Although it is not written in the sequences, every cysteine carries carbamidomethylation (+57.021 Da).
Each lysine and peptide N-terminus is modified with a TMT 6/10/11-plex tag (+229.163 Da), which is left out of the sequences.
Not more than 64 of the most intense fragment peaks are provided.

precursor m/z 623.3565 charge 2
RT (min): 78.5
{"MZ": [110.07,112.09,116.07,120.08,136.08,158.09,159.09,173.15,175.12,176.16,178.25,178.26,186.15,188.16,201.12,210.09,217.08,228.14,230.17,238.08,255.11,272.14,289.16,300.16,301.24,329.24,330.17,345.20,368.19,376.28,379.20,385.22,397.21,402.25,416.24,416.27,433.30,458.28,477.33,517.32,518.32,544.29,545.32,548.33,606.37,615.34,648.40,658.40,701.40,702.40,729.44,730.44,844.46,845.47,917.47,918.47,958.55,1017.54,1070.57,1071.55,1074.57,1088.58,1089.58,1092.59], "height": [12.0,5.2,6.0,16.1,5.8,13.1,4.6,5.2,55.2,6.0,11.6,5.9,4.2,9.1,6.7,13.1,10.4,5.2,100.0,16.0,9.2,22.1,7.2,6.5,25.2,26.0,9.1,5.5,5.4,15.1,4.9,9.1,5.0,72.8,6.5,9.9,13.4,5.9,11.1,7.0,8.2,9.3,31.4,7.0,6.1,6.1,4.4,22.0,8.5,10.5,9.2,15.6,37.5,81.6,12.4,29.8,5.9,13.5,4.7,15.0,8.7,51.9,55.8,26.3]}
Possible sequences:
1) VSELADLNR (very strong, 99%)
Molecular formula: C50[13C]4H93N14[15N]O18 | Explained intensity: 46% | Bonds covered: 8 of 8 | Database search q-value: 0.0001 | From protein: Tyrosine recombinase XerC (xerC, B8FRH1)
Explained peaks: 112.09 = imm(R-NH3); 158.09 = y1-NH3; 175.12 = y1; 230.17 = tag ion; 272.14 = y2-NH3; 289.16 = y2; 300.16 = internal LAD; 301.24 = a1; 329.24 = b1; 330.17 = internal SEL; 385.22 = y3-NH3; 402.25 = y3; 416.27 = b2; 517.32 = a3; 545.32 = b3; 658.40 = b4; 701.40 = y6; 729.44 = b5; 844.46 = b6; 917.47 = y8

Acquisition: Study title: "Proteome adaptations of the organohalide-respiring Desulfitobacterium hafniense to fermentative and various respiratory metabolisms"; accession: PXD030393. Taxonomy: Desulfitobacterium hafniense DCB-2. Sample details: strain: DCB-2; material: cells; extract: OFF-Gel peptide fraction; fraction: 01. Cleavage enzyme: trypsin. How were the spectra acquired? On Orbitrap Fusion Lumos, using HCD.